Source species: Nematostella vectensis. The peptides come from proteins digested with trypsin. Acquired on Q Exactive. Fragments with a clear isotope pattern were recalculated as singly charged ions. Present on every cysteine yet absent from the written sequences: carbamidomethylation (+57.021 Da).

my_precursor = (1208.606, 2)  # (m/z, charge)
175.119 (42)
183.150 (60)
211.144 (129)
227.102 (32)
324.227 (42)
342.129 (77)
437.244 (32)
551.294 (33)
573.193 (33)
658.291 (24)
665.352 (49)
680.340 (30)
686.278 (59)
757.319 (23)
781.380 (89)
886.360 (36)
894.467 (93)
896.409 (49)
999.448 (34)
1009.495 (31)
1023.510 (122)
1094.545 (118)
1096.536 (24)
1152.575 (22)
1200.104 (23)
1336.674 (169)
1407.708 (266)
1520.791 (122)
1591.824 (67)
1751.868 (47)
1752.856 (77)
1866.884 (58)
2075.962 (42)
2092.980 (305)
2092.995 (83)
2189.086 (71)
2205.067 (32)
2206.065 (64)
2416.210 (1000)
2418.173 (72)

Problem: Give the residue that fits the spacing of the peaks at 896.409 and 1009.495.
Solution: The residue matching the gap of 113.086 is leucine or isoleucine (L/I), residue mass 113.084.

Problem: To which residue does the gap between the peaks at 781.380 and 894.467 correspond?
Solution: Gap: 113.087 | Match: leucine or isoleucine (L/I) | Residue mass: 113.084

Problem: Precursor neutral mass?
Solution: 2415.197 Da = 2 × (m/z − 1.00728).

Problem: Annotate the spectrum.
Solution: 175.12 -> y1 +R, 437.24 -> y3 +YV, 551.29 -> y4 +N, 680.34 -> y5 +E, 781.38 -> y6 +T, 894.47 -> y7 +L, 1023.51 -> y8 +E, 1094.55 -> y9 +A, 1336.67 -> y11 +EL, 1407.71 -> y12 +A, 1520.79 -> y13 +L, 1591.82 -> y14 +A, 1751.87 -> y15 +C, 1866.88 -> y16 +D, 2092.98 -> y18 +PE, 2206.07 -> y19 +L, 211.14 -> b2 +LP, 324.23 -> b3 +L, 665.35 -> b6 +PED, 896.41 -> b8 +CA, 1009.50 -> b9 +L, 2075.96 -> y18-17, 183.15 -> a2, 1200.10 -> prec-17^2+, 2416.21 -> prec, 227.10 -> internal PE, 342.13 -> internal PED, 573.19 -> internal PEDCA, 686.28 -> internal PEDCAL

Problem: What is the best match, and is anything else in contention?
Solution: LPLPEDCALAELAELTENYVR, 0.99

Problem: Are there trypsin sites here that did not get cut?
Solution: Missed sites: 0.

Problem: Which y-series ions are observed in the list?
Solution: y1, y3, y4, y5, y6, y7, y8, y9, y11, y12, y13, y14, y15, y16, y18 and y19.

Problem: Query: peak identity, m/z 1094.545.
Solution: The ion at m/z 1094.545 is y9, corresponding to the last 9 residues (AELTENYVR), charge 1+.

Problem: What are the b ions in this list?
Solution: b2, b3, b6, b8 and b9.